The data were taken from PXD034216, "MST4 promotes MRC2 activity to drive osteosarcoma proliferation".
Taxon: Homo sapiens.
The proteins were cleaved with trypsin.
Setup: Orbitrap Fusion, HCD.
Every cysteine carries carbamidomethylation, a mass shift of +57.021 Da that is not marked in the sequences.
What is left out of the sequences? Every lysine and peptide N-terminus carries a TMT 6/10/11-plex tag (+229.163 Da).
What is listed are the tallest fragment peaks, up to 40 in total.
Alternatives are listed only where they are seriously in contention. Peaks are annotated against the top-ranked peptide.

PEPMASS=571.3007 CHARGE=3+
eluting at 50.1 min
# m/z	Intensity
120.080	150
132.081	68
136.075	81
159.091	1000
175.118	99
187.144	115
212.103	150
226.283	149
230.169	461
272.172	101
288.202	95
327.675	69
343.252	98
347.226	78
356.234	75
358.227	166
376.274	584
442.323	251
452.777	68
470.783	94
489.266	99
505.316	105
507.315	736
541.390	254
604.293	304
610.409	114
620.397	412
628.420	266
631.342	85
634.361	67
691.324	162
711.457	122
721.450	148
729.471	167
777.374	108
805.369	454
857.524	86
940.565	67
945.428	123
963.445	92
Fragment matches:
ion	m/z
y(1) +K	376.274
y(2) +M	507.315
y(3) +L	620.397
y(4) +T	721.450
b(1) +Q	358.227
b(2) +M	489.266
b(3) +D	604.293
b(4) +S	691.324
b(5) +N	805.369
a(5)	777.374
immonium W	159.091
whole tag	230.169
Potential peptides:
- QMDSNWTLMK (confidence 99%)
Theoretical neutral mass: 1710.8839 Da
Precursor error: -2.1 ppm
Explained intensity: 58%
Backbone bonds with an ion: 9 of 9
Protein: Xaa-Pro aminopeptidase 1 (XPNPEP1, Q9NQW7)
Protein positions: 85-94
Taxon: Homo sapiens
Order not fixed by the main ion series: none